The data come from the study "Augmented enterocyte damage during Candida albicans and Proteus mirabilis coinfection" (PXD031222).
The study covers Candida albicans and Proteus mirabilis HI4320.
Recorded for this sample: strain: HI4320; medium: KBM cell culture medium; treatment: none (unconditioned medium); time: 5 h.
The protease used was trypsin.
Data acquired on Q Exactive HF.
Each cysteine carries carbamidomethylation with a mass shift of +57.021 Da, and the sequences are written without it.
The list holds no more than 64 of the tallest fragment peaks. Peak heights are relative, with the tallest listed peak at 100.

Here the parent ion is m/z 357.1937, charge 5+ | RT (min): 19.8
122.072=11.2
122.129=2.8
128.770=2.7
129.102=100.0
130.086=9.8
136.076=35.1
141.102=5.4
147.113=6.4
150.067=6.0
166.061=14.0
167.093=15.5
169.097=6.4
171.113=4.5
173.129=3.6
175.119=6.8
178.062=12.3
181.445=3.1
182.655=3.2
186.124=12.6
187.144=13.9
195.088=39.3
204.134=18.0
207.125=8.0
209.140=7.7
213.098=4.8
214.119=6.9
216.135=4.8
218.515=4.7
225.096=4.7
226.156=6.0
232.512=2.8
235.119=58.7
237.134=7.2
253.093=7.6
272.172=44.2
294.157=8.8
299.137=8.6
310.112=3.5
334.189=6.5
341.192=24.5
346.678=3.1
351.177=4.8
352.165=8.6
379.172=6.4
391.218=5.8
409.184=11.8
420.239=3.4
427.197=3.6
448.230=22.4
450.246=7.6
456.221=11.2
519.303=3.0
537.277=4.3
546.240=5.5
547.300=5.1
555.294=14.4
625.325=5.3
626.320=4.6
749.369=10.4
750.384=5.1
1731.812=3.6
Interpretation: SKPHVNVGTIGHVDHGK - near certain
Modified residues: none | Precursor mass error: -0.6 ppm | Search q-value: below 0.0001 | Protein: Elongation factor Tu (tufB, B4F1I0) | Protein positions: 9-25 | Organism: Proteus mirabilis | Observed mass: 1780.932 Da | Order not fixed by the main ion series: S1-K2, P3-H4, V5-I10
Annotation:
129.10 y1-H2O
130.09 y1-NH3
147.11 y1
186.12 y2-H2O
204.13 y2
216.14 b2
341.19 y3
346.68 y6^2+
450.25 b4
456.22 y4
537.28 y5-H2O
555.29 y5
749.37 y7